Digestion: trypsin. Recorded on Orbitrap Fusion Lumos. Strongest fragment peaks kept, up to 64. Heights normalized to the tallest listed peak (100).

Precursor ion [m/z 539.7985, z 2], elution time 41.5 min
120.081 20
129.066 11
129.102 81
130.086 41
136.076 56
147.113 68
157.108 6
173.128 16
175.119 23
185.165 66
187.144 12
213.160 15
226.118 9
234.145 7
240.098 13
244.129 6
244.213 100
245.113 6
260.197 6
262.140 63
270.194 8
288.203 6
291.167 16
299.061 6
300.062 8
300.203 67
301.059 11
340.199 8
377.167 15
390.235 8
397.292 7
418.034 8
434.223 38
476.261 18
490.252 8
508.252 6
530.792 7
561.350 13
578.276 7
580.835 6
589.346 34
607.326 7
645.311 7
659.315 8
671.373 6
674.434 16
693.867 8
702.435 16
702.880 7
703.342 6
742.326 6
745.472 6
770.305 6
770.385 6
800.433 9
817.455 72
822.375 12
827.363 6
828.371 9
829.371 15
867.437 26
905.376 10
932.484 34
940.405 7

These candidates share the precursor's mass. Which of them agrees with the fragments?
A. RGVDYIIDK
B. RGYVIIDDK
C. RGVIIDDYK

B, that is, RGYVIIDDK.

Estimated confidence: confident, 99%
Peak annotations:
129.102,y1-H2O
130.086,y1-NH3
136.076,immonium Y
147.113,y1
244.129,y2-H2O
245.113,y2-NH3
262.140,y2
377.167,y3
476.261,b4
490.252,y4
530.792,precursor-H2O²⁺
561.350,a5
589.346,b5
674.434,a6
702.435,b6
800.433,b7-NH3
817.455,b7
932.484,b8